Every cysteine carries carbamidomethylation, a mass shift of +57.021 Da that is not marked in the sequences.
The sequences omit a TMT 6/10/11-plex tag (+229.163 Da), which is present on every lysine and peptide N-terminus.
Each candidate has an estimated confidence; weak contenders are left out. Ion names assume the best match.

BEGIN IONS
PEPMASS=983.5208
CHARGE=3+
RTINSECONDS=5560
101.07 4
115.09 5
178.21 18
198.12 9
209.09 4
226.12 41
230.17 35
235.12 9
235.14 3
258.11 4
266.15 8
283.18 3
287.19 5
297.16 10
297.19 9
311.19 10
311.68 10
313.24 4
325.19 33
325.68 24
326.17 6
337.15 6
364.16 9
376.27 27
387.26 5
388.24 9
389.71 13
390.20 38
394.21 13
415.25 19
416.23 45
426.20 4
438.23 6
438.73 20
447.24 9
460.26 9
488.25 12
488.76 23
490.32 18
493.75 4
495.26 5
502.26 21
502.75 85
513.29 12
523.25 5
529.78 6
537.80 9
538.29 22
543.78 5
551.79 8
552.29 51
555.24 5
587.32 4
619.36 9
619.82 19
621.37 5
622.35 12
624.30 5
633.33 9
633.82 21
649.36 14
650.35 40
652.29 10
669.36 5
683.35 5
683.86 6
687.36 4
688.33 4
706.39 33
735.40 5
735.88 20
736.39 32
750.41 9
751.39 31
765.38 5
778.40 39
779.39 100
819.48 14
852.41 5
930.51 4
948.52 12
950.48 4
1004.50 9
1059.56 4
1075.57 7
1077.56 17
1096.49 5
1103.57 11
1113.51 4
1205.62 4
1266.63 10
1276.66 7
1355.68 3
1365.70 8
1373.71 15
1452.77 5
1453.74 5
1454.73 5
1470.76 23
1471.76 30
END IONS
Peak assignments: 101.07: Q immonium, 198.12: PQ-CO internal, 226.12: PQ internal, 230.17: intact tag, 235.12: PH internal, 258.11: QE internal, 266.15: PPA internal, 287.19: b1, 297.16: PAQ internal, 325.19: PQV internal, 325.68: b4²⁺, 364.16: Q[Deamidated]PH internal, 376.27: y1, 388.24: a2, 390.20: b5²⁺, 394.21: PPAQ internal, 416.23: b2, 426.20: PAQE internal, 438.73: b6²⁺, 488.25: PQVY internal, 490.32: y2, 493.75: b7-H2O²⁺, 502.75: b7²⁺, 513.29: b3, 523.25: PPAQE internal, 552.29: b8²⁺, 555.24: PAQEE internal, 587.32: PQVYV internal, 619.36: y3, 622.35: a4, 633.82: b9²⁺, 650.35: b4, 652.29: PPAQEE internal, 683.35: b10²⁺, 683.86: b10²⁺ M+1, 687.36: y10²⁺, 706.39: y4, 735.88: y11²⁺, 736.39: y11²⁺ M+1, 751.39: a5, 779.39: b5, 819.48: y5, 930.51: y6-H2O, 948.52: y6, 1004.50: b7, 1059.56: y7-H2O, 1075.57: a8, 1077.56: y7, 1103.57: b8, 1205.62: y8, 1266.63: b9, 1276.66: y9, 1365.70: b10, 1373.71: y10, 1453.74: y11-NH3, 1454.73: y11-NH3 M+1, 1470.76: y11, 1471.76: y11 M+1
Top hit: GQ[Deamidated]PHEPQVYVLPPAQEELSENK (95%)
Precursor mass error: +2.5 ppm; Backbone bonds with an ion: 21 of 21; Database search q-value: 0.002; Neutral mass: 2947.541 Da; Residues whose order the peaks leave open: none

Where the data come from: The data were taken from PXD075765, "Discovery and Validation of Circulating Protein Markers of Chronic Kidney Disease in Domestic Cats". Species sampled: Felis catus. Cleaved with trypsin. Data were collected on Orbitrap Fusion Lumos.